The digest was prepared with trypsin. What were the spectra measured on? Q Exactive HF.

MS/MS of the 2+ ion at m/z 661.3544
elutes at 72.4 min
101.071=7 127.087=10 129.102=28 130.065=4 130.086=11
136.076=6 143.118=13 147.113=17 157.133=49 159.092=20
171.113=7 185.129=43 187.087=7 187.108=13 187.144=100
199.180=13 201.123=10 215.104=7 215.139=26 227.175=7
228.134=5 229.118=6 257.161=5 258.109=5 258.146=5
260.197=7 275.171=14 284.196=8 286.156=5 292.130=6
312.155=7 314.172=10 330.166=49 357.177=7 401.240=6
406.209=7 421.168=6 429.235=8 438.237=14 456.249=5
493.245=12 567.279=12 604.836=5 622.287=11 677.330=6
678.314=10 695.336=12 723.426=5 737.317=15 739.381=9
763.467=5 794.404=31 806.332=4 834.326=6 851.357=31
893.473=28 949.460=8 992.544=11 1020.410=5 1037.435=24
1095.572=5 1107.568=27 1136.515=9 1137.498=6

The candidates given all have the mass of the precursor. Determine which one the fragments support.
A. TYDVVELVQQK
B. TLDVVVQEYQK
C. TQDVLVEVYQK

Option: B; peptide: TLDVVVQEYQK. Matched ions (b and y): 2 for A, 12 for B and 3 for C.

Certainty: 0.99
Explained peaks: 101.07 -> imm(Q), 129.10 -> y1-18, 130.09 -> y1-17, 136.08 -> imm(Y), 147.11 -> y1, 187.11 -> internal-DV-28, 187.14 -> a2, 201.12 -> internal-LD-28, 215.10 -> internal-DV, 215.14 -> b2, 228.13 -> internal-VQ, 229.12 -> internal-LD, 257.16 -> y2-18, 258.11 -> internal-QE, 258.15 -> y2-17, 275.17 -> y2, 292.13 -> internal-YQ, 312.16 -> b3-18, 314.17 -> internal-DVV, 330.17 -> b3, 357.18 -> internal-VQE, 401.24 -> a4, 429.24 -> b4, 438.24 -> y3, 456.25 -> internal-VVQE, 567.28 -> y4, 677.33 -> y5-18, 678.31 -> y5-17, 695.34 -> y5, 794.40 -> y6, 893.47 -> y7, 992.54 -> y8, 1107.57 -> y9
Apparently also in the isolation window: AIVWNDESMGAK (2+, m/z 660.82): 185.13 -> b2, 284.20 -> b3, 406.21 -> y4, 493.25 -> y5, 622.29 -> y6, 737.32 -> y7, 851.36 -> y8, 1037.44 -> y9